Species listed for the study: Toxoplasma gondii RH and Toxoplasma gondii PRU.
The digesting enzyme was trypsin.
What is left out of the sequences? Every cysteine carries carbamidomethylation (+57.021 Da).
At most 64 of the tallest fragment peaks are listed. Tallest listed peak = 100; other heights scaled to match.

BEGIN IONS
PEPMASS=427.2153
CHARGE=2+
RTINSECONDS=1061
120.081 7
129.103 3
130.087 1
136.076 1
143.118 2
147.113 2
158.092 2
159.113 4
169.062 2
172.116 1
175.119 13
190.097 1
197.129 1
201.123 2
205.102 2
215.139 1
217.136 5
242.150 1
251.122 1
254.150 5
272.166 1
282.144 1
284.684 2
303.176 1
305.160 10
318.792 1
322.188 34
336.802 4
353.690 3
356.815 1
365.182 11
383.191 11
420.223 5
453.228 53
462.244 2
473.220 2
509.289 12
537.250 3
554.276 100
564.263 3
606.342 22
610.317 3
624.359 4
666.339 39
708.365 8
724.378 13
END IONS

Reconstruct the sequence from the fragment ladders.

A precursor at m/z 427.2153 with charge 2+ means a neutral mass of 852.416 Da.

y series, read from the C-terminus, beginning at water plus a proton (19.018):
y1 175.119: +156.101 = R
y2 322.188: +147.069 = F
y3 453.228: +131.040 = M
y4 554.276: +101.048 = T
y6 724.378: +170.102 = a gap, perhaps A + V, or G + L/I
What is left from the last y ion to MH+: 129.05 = E

That gives E[gap 170.102]TMFR; these steps do not settle the rest.

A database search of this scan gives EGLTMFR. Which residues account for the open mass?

170.102 = GL (calculated 170.106)
Total: 852.416 Da calculated, 852.416 Da from the precursor.

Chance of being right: 0.99
Explained peaks: 120.081 = imm F; 158.092 = y1-NH3; 169.062 = b2-H2O; 175.119 = y1; 197.129 = LT-H2O internal; 215.139 = LT internal; 282.144 = b3-H2O; 305.160 = y2-NH3; 322.188 = y2; 353.690 = y6-H2O^2; 383.191 = b4-H2O; 453.228 = y3; 537.250 = y4-NH3; 554.276 = y4; 724.378 = y6